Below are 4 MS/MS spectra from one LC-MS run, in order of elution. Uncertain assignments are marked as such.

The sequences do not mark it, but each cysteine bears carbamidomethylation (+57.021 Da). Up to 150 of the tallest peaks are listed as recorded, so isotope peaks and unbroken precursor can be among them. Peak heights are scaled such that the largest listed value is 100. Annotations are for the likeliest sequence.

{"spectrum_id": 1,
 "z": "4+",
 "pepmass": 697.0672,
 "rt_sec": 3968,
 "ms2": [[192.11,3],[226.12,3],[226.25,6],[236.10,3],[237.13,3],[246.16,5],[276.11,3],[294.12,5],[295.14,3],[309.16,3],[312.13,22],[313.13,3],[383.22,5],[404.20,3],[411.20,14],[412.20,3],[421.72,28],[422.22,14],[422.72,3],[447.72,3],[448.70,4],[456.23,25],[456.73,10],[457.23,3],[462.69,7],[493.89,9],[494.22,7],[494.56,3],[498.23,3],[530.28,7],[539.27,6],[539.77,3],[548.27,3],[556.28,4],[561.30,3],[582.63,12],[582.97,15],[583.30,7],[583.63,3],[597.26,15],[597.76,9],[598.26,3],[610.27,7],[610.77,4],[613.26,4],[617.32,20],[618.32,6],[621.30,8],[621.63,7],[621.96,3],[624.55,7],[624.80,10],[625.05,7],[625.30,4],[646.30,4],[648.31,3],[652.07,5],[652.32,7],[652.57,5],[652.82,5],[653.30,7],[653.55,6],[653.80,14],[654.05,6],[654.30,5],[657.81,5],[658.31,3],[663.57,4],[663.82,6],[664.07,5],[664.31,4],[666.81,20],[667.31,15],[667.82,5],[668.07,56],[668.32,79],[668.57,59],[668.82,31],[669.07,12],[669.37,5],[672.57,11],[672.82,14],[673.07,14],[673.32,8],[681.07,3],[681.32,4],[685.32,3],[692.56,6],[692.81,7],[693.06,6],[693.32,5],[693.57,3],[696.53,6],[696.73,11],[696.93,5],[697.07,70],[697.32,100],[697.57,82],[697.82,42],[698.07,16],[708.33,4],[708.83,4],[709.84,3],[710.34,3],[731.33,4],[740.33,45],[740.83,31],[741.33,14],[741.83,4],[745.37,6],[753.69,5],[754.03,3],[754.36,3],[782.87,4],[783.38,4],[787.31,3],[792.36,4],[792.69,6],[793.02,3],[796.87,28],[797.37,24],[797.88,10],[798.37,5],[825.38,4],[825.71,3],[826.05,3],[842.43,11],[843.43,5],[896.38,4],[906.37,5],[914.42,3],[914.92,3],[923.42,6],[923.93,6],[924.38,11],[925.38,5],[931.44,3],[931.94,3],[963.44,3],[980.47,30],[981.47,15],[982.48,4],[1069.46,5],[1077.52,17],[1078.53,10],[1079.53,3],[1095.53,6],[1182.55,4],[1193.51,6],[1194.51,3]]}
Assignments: 246.16 [y2 +AR], 383.22 [y3 +H], 192.11 [y3++], 530.28 [y4 +F], 617.32 [y5 +S], 309.16 [y5++], 745.37 [y6 +Q], 842.43 [y7 +P], 421.72 [y7++], 1193.51 [y10 +PSS[+79.9663]], 597.26 [y10++], 653.80 [y11++ +I], 931.44 [y16++], 621.30 [y16+++], 792.36 [y21+++], 825.38 [y22+++ +V], 653.55 [y23++++ +H], 312.13 [b3 +SSH], 411.20 [b4 +V], 498.23 [b5 +S], 613.26 [b6 +D], 924.38 [b9 +SSH], 462.69 [b9++], 610.27 [b12++ +PPT], 666.81 [b13++ +L], 740.33 [b14++ +M[+15.9949]], 493.89 [b14+++], 796.87 [b15++ +I], 456.23 [y8-H3PO4++], 1095.53 [y10-H3PO4], 548.27 [y10-H3PO4++], 294.12 [b3-H2O], 906.37 [b9-H2O], 657.81 [b13-H2O++], 731.33 [b14-H2O++], 923.42 [b18-H3PO4++], 896.38 [a9], 672.57 [parent-H3PO4++++], 681.07 [parent-CH4SO++++], 692.56 [parent-H2O++++], 692.81 [parent-NH3++++], 697.07 [parent++++], 226.12 [internal PQ], 237.13 [internal HV], 556.28 [internal PPTLM[+15.9949]], 668.32 [internal PQSFHA], 313.13 [b3 13C], 412.20 [b4 13C], 422.22 [y7++ 13C], 422.72 [y7++ 13C2], 456.73 [y8-H3PO4++ 13C], 457.23 [y8-H3PO4++ 13C2], 494.22 [b14+++ 13C], 494.56 [b14+++ 13C2], 597.76 [y10++ 13C], 598.26 [y10++ 13C2], 610.77 [b12++ 13C], 618.32 [y5 13C], 621.63 [y16+++ 13C], 621.96 [y16+++ 13C2], 654.30 [y11++ 13C], 658.31 [b13-H2O++ 13C], 667.31 [b13++ 13C], 667.82 [b13++ 13C2], 672.82 [parent-H3PO4++++ 13C], 673.07 [parent-H3PO4++++ 13C2], 673.32 [parent-H3PO4++++ 13C3], 681.32 [parent-CH4SO++++ 13C], 693.06 [parent-NH3++++ 13C], 693.32 [parent-NH3++++ 13C2], 693.57 [parent-NH3++++ 13C3], 697.32 [parent++++ 13C], 697.57 [parent++++ 13C2], 697.82 [parent++++ 13C3], 740.83 [b14++ 13C], 741.33 [b14++ 13C2], 741.83 [b14++ 13C3], 792.69 [y21+++ 13C], 793.02 [y21+++ 13C2], 797.37 [b15++ 13C], 797.88 [b15++ 13C2], 798.37 [b15++ 13C3], 825.71 [y22+++ 13C], 826.05 [y22+++ 13C2], 843.43 [y7 13C], 923.93 [b18-H3PO4++ 13C], 925.38 [b9 13C], 931.94 [y16++ 13C], 1194.51 [y10 13C]
Peptide matches:
  SSHVSDSSHPPTLM[+15.9949]IPSS[+79.9663]PQSFHAR: high

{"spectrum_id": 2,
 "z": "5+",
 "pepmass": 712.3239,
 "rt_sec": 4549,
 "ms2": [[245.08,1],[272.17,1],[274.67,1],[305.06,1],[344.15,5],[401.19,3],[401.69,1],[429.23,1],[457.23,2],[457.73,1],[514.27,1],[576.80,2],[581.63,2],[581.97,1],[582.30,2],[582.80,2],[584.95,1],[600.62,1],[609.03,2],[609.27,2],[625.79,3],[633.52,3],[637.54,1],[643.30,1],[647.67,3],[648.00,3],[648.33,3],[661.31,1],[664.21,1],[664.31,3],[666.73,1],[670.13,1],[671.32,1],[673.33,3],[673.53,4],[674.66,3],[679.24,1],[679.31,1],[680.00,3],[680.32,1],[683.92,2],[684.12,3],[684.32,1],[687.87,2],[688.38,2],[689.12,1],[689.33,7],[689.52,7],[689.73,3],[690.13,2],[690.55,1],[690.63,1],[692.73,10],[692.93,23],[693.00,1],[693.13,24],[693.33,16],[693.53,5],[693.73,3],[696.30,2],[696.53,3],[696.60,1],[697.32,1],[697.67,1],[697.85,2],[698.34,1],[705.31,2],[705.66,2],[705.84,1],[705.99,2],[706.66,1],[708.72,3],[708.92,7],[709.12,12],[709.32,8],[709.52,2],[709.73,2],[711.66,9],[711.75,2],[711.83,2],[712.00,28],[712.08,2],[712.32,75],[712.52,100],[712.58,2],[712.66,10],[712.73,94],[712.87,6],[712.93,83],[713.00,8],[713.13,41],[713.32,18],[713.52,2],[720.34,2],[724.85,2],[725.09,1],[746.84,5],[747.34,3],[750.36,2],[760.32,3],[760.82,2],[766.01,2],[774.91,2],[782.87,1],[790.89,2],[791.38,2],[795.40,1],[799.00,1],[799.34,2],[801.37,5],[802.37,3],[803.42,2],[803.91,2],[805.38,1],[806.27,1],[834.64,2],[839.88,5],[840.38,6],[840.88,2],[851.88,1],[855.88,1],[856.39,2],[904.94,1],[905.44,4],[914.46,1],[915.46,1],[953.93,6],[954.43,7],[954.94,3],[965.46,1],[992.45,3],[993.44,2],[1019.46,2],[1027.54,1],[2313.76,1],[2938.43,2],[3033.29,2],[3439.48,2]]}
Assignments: 664.31 [y5], 801.37 [y6 +H], 401.19 [y6++], 914.46 [y7 +L], 1027.54 [y8 +L], 514.27 [y8++], 687.87 [y11++ +PIH], 774.91 [y13++ +SS], 803.42 [y14++ +G], 581.63 [y15+++ +H], 647.67 [y17+++ +PT], 965.46 [y25+++], 305.06 [b2 +HS[+79.9663]], 664.21 [b6], 760.32 [b14-H3PO4++], 692.73 [parent-H3PO4^5], 708.72 [parent-H2O^5], 708.92 [parent-NH3^5], 712.32 [parent^5], 401.69 [y6++ 13C], 648.00 [y17+++ 13C], 648.33 [y17+++ 13C2], 688.38 [y11++ 13C], 692.93 [parent-H3PO4^5 13C], 693.13 [parent-H3PO4^5 13C2], 693.33 [parent-H3PO4^5 13C3], 709.12 [parent-NH3^5 13C], 709.32 [parent-NH3^5 13C2], 709.52 [parent-NH3^5 13C3], 712.52 [parent^5 13C], 712.73 [parent^5 13C2], 712.93 [parent^5 13C3], 760.82 [b14-H3PO4++ 13C], 802.37 [y6 13C]
Peptide matches:
  HS[+79.9663]GSNTPFSSRPTT[+79.9663]PTHGSSPIHLLHNFNNR: very low
  HS[+79.9663]GSNTPFSS[+79.9663]RPTTPTHGSSPIHLLHNFNNR: very low
  HS[+79.9663]GSNTPFS[+79.9663]SRPTTPTHGSSPIHLLHNFNNR: very low
  HS[+79.9663]GSNTPFSSRPTTPT[+79.9663]HGSSPIHLLHNFNNR: very low
Too few site-determining ions to place the modification firmly.

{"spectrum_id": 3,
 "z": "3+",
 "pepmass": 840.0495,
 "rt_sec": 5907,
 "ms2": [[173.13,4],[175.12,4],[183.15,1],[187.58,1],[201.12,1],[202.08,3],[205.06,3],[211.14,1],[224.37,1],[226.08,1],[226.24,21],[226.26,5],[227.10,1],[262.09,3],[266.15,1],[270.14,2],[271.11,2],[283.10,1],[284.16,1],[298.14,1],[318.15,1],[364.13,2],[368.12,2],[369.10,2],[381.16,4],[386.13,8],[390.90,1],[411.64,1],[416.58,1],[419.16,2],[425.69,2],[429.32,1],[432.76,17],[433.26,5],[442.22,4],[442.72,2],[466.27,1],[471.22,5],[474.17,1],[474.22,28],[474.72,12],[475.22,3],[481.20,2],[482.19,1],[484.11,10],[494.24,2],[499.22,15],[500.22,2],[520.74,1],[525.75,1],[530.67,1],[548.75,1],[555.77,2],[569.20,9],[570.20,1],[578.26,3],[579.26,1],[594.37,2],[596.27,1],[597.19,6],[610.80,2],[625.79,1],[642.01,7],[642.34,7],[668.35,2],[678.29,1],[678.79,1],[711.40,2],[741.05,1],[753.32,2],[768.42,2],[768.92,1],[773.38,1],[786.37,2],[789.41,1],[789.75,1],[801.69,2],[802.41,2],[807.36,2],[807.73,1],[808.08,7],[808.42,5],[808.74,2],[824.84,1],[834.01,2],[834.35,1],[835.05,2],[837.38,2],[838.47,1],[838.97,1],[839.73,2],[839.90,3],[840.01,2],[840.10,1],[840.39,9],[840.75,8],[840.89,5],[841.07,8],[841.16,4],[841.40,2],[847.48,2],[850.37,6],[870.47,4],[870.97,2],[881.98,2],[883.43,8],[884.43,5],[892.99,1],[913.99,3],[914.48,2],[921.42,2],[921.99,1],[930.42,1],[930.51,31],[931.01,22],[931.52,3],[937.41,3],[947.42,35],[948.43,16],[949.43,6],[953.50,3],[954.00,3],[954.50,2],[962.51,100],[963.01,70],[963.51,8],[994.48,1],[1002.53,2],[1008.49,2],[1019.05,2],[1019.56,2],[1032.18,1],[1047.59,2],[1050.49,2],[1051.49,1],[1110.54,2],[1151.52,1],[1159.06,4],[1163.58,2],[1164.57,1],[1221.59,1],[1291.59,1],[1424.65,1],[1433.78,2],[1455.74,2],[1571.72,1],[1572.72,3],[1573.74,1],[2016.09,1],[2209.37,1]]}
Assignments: 175.12 [y1 +R], 753.32 [y7], 850.37 [y8 +P], 425.69 [y8++], 947.42 [y9 +P], 474.22 [y9++], 1151.52 [y11 +GF], 678.29 [y13++ +GM[+15.9949]], 578.26 [b5], 937.41 [b9], 1050.49 [b10 +L], 1163.58 [b11 +L], 1424.65 [b14 +GM[+15.9949]G], 1571.72 [b15 +F], 883.43 [y9-CH4SO], 442.22 [y9-CH4SO++], 284.16 [b3-H3PO4], 364.13 [b3-H2O], 262.09 [internal GM[+15.9949]G], 318.15 [internal LGM[+15.9949]], 442.72 [y9-CH4SO++ 13C], 474.72 [y9++ 13C], 475.22 [y9++ 13C2], 579.26 [b5 13C], 678.79 [y13++ 13C], 884.43 [y9-CH4SO 13C], 948.43 [y9 13C], 949.43 [y9 13C2], 1051.49 [b10 13C], 1164.57 [b11 13C]
Peptide matches:
  LTS[+79.9663]PVSSGQLLGM[+15.9949]GFPPGM[+15.9949]ESTGR: medium
  LT[+79.9663]SPVSSGQLLGM[+15.9949]GFPPGM[+15.9949]ESTGR: very low
Too few site-determining ions to place the modification firmly.

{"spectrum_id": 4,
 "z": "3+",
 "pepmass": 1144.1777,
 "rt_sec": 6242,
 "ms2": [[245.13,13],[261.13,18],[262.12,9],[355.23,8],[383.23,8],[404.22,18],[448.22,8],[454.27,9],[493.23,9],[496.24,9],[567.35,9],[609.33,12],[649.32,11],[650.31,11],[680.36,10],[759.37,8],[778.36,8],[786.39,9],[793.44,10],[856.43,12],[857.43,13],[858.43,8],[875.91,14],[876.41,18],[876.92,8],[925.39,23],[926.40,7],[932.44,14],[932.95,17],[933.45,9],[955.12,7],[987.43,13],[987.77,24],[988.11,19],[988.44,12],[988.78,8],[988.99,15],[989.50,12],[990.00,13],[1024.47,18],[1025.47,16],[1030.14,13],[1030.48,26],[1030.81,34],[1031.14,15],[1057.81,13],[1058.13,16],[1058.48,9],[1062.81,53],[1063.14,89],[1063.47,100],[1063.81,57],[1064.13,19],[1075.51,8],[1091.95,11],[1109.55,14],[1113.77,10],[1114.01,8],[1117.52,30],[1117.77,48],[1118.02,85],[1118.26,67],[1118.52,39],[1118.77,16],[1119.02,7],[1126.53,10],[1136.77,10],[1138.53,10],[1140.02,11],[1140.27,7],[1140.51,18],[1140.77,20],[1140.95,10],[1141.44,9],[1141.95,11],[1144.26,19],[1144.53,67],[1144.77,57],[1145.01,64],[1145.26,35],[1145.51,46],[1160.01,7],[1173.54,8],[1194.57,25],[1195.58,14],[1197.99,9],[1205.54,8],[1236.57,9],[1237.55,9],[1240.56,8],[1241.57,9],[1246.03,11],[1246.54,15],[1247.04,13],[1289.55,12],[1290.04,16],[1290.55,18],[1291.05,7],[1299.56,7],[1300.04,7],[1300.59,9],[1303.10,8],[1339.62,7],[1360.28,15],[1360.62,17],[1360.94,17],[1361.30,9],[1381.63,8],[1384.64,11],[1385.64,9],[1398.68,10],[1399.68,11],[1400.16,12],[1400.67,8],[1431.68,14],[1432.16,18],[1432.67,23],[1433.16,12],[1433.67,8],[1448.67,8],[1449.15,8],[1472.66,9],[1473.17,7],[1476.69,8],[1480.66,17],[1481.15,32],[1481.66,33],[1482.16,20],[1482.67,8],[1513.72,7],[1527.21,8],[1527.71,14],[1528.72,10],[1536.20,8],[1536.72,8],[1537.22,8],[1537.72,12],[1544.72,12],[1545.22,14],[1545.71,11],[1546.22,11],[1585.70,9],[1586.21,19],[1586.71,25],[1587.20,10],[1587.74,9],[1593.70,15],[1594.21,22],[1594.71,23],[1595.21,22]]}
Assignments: 448.22 [y4], 1140.95 [y19++], 1289.55 [y22++ +ALL], 1381.63 [y24++ +AI], 1480.66 [y26++ +PT], 1593.70 [y28++ +PE], 1062.81 [y28+++], 245.13 [b2 +LM], 1091.95 [y19-H3PO4++], 1240.56 [y22-H3PO4++], 1431.68 [y26-H3PO4++], 1448.67 [y26-CH4SO++], 1536.20 [y27-H2O++], 1544.72 [y28-H3PO4++], 1399.68 [b25-H2O++], 1400.16 [b25-NH3++], 1063.14 [y28+++ 13C], 1063.47 [y28+++ 13C2], 1063.81 [y28+++ 13C3], 1481.15 [y26++ 13C], 1481.66 [y26++ 13C2], 1482.16 [y26++ 13C3], 1545.22 [y28-H3PO4++ 13C], 1545.71 [y28-H3PO4++ 13C2], 1546.22 [y28-H3PO4++ 13C3], 1594.21 [y28++ 13C], 1594.71 [y28++ 13C2], 1595.21 [y28++ 13C3]
Peptide matches:
  LMPEPTAIALLYAQQQQM[+15.9949]TTHDNM[+15.9949]GS[+79.9663]GSER: very low
  LMPEPTAIALLYAQQQQM[+15.9949]TT[+79.9663]HDNM[+15.9949]GSGSER: very low
  LMPEPTAIALLYAQQQQM[+15.9949]T[+79.9663]THDNM[+15.9949]GSGSER: very low
Too few site-determining ions to place the modification firmly.

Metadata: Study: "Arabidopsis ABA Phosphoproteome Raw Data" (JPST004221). Taxon: Arabidopsis thaliana. Phosphopeptides enriched by HAMMOC (hydroxy acid-modified metal oxide chromatography); label-free quantification by data-dependent acquisition on a Q Exactive. Digestion of the proteins employed trypsin. Acquired on Q Exactive with HCD.